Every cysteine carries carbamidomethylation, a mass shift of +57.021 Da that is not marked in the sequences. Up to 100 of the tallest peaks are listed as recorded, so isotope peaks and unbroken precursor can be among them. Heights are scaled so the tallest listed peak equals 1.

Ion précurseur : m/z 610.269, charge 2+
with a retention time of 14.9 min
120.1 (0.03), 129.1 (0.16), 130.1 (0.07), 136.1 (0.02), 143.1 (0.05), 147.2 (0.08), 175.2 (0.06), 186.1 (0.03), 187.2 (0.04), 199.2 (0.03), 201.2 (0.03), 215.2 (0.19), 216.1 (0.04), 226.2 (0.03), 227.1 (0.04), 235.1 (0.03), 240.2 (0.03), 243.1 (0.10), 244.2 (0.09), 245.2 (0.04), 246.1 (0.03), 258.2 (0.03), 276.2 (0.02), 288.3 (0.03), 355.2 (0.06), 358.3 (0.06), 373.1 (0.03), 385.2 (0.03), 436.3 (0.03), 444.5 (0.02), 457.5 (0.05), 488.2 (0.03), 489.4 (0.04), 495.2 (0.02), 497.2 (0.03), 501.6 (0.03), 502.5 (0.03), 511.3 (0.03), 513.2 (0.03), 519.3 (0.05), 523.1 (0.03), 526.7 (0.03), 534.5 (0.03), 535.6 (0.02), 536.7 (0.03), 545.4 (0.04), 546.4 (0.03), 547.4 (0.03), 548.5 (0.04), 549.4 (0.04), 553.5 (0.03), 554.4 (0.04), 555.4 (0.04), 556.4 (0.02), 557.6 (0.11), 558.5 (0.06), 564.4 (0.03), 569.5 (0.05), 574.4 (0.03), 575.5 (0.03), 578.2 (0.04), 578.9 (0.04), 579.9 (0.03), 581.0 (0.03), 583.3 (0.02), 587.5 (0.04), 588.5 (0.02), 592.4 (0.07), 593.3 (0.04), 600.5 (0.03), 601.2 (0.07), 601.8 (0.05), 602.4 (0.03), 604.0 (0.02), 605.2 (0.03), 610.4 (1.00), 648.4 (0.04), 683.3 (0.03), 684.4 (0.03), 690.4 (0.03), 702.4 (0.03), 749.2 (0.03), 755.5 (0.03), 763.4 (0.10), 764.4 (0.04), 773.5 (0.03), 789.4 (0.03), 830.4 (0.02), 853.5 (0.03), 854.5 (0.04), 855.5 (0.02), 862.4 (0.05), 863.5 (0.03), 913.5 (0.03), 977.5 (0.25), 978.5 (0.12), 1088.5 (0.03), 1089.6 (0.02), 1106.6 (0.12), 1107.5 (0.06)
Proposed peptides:
1) IEDVDENEEK | 99%
Chemical formula: C49H78N12O24
Calculated monoisotopic mass: 1218.5252 Da
Share of listed intensity explained: 31%
Protein: Histidine kinase/HSP90-like ATPase domain-containing protein (A0A913WZW4)
Organism: Exaiptasia diaphana
Neutral mass: 1218.523 Da
Residues whose order the peaks leave open: N7-E8
Annotated peaks:
- y_1-H2O, 129.1
- y_1, 147.2
- a_2, 215.2
- b_2, 243.1
- y_2-H2O, 258.2
- y_2, 276.2
- b_3, 358.3
- y_8++, 489.4
- y_4, 519.3
- prec-H2O++, 601.2
- y_5, 648.4
- b_6-H2O, 683.3
- y_6, 763.4
- y_6 isotope, 764.4
- y_7, 862.4
- y_7 isotope, 863.5
- y_8, 977.5
- y_8 isotope, 978.5
- y_9-H2O, 1088.5
- y_9, 1106.6
- y_9 isotope, 1107.5

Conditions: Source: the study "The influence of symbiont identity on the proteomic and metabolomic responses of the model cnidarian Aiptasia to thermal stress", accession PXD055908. The sample derives from Exaiptasia diaphana. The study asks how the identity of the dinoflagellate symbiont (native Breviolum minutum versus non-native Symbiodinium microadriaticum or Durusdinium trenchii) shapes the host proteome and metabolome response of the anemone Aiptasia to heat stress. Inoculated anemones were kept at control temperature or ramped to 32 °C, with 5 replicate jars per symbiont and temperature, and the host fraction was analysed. Conditions of this sample: material: host tissue fraction (symbionts removed). Peptides were generated by digestion with trypsin. Instrument used: Orbitrap Fusion Lumos. Fragmentation used: HCD. Fragment tolerance: 0.5 m/z.